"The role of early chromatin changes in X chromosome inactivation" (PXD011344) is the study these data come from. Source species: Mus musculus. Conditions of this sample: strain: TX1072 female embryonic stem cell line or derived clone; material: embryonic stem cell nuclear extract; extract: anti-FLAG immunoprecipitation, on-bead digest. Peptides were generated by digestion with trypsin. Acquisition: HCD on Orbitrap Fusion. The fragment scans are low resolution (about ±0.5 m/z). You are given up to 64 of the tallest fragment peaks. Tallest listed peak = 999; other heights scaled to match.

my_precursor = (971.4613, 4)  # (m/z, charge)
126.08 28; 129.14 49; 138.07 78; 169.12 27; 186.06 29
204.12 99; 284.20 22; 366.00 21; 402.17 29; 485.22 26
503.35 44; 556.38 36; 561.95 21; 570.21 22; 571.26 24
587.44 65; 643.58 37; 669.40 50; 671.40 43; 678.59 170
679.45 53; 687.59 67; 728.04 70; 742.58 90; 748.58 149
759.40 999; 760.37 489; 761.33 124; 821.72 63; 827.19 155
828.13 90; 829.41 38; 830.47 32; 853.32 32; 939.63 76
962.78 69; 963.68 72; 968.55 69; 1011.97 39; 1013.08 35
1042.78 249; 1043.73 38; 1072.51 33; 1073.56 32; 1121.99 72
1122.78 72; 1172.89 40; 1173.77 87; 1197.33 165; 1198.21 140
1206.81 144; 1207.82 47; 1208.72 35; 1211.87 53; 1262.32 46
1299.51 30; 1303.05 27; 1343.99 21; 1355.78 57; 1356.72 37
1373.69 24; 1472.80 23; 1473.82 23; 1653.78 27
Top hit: TKGDTPASAAGDTLSVPAPAVQHEDTIKTEC[Dioxidation]PNTNEGK, 30%
Observed mass: 3881.816 Da
What each peak is: y1-18 = 129.14; y2-18 = 186.06; y2 = 204.12; b4 = 402.17; b5-18 = 485.22; b5 = 503.35; b13(2+) = 587.44; b7 = 671.40; b15-18(2+) = 678.59; b15(2+) = 687.59; y20-18(3+) or y7-17 = 742.58; y20(3+) = 748.58; y7 = 759.40; y7 M+1 = 760.37; b9 = 829.41; b11-18 = 939.63; y30(3+) = 1042.78; b12 = 1072.51; b13 = 1173.77; y22-18(2+) = 1197.33; b15 = 1373.69; b16 = 1472.80; b16 M+1 = 1473.82